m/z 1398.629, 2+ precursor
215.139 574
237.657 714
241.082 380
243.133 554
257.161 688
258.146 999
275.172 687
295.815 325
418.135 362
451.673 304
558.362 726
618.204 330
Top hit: LEEEDEDDEDGERGC[Carbamidomethyl]TFLVGLIQK
Assignment confidence: tentative
Other contenders: none
Measured neutral mass: 2795.243 Da
Explained peaks: a2 215.14, b2 243.13, y2-H2O 257.16, y2-NH3 258.15, y2 275.17, y5 558.36

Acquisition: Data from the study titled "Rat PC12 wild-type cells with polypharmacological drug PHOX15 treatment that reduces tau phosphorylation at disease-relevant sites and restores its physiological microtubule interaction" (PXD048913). Taxon: Rattus norvegicus. Enzymatic digestion was performed using trypsin. Instrument of acquisition: Q Exactive.